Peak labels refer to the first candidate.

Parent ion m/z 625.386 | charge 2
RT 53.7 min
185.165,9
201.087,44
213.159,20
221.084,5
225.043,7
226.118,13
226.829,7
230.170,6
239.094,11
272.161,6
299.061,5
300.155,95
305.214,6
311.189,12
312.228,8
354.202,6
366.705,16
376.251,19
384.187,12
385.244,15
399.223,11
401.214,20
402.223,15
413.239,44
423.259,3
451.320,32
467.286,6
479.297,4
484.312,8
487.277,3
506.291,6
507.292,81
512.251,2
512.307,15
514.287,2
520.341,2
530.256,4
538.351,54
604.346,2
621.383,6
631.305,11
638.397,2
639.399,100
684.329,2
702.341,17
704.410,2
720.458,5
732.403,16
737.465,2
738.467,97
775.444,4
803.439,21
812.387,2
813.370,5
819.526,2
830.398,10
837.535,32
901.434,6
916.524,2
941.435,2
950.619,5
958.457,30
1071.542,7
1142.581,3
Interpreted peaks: 451.32 y1 | 538.35 y2 | 639.40 y3 | 738.47 y4 | 837.54 y5 | 950.62 y6 | 201.09 b2 | 300.16 b3 | 413.24 b4 | 512.31 b5 | 520.34 y2-H2O | 621.38 y3-H2O | 720.46 y4-H2O | 819.53 y5-H2O | 272.16 a3 | 385.24 a4 | 484.31 a5 | 185.17 int(VL-CO) | 213.16 int(VL) | 312.23 int(VLV) | 305.21 intact tag
Candidate: AEVLVVTSK(+304.21) (0.99)
Chemical formula: C50[13C]7H101N11[15N]2O17
Theoretical neutral mass: 1248.7614 Da
Backbone bonds with an ion: 7 of 8
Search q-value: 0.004
Source protein: Transcription factor CBF/NF-Y/archaeal histone domain-containing protein (Bd0055, Q6MRM1)
Measured neutral mass: 1248.757 Da
Order not shown by the fragments: A1-E2

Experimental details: Peptides were produced with trypsin as the protease. Spectrometer: Orbitrap Fusion Lumos.